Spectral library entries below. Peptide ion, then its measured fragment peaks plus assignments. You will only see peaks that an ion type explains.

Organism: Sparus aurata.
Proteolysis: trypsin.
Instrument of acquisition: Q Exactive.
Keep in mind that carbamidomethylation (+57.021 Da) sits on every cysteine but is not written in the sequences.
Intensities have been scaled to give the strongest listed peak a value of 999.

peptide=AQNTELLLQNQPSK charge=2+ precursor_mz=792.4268
> 129.101 | 320 (y1-H2O)
> 130.086 | 133 (y1-NH3)
> 147.112 | 418 (y1)
> 157.096 | 118 (int(PS-CO))
> 183.075 | 499 (b2-NH3)
> 185.091 | 132 (int(PS))
> 198.086 | 302 (int(NT-H2O))
> 200.102 | 740 (b2)
> 216.097 | 434 (int(NT))
> 226.117 | 218 (int(QP))
> 234.144 | 160 (y2)
> 243.108 | 203 (int(QN))
> 313.185 | 127 (y3-H2O)
> 314.144 | 100 (b3)
> 327.129 | 183 (int(NTE-H2O))
> 331.196 | 999 (y3)
> 345.139 | 148 (int(NTE))
> 398.167 | 138 (b4-NH3)
> 415.193 | 128 (b4)
> 441.243 | 175 (y4-H2O)
> 442.227 | 185 (y4-NH3)
> 458.222 | 150 (int(NTEL))
> 526.224 | 122 (b5-H2O)
> 573.296 | 342 (y5)
> 684.326 | 107 (y6-NH3)
> 701.356 | 333 (y6)
> 753.378 | 104 (b7-NH3)
> 814.437 | 741 (y7)
> 927.522 | 585 (y8)
> 1040.605 | 400 (y9)
> 1169.645 | 414 (y10)
> 1270.694 | 197 (y11)
> 1367.721 | 109 (y12-NH3)
> 1384.739 | 318 (y12)
Est. probability: 99%

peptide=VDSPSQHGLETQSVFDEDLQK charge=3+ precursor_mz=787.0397
> 187.106 | 273 (a2)
> 215.101 | 458 (b2)
> 257.160 | 119 (y2-H2O)
> 258.143 | 156 (y2-NH3)
> 275.170 | 131 (y2)
> 302.133 | 97 (b3)
> 360.101 | 154 (int(DED))
> 388.253 | 159 (y3)
> 503.280 | 141 (y4)
> 507.171 | 112 (int(FDED))
> 632.319 | 208 (y5)
> 747.346 | 402 (y6)
> 894.414 | 999 (y7)
> 921.439 | 115 (b9)
> 993.483 | 281 (y8)
> 1029.482 | 129 (y18++)
> 1050.468 | 244 (b10)
> 1080.520 | 358 (y9)
Est. probability: 99%

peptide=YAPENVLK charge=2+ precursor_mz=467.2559
> 70.066 | 450 (immonium P)
> 72.081 | 243 (immonium V)
> 84.045 | 69 (immonium E-H2O)
> 84.081 | 185 (immonium K-NH3)
> 86.097 | 505 (immonium L/I)
> 102.055 | 39 (immonium E)
> 129.102 | 205 (y1-H2O)
> 130.086 | 149 (y1-NH3)
> 136.075 | 999 (immonium Y)
> 147.112 | 266 (y1)
> 186.123 | 24 (int(NV-CO))
> 199.107 | 45 (int(PE-CO))
> 207.112 | 714 (a2)
> 214.118 | 37 (int(NV))
> 227.102 | 73 (int(PE))
> 235.107 | 159 (b2)
> 260.196 | 66 (y2)
> 341.144 | 176 (int(PEN))
> 350.204 | 510 (y6++)
> 359.263 | 21 (y3)
> 440.212 | 182 (int(PENV))
> 473.306 | 72 (y4)
> 553.295 | 51 (int(PENVL))
> 602.349 | 83 (y5)
> 699.401 | 292 (y6)
> 770.438 | 32 (y7)
Est. probability: 99%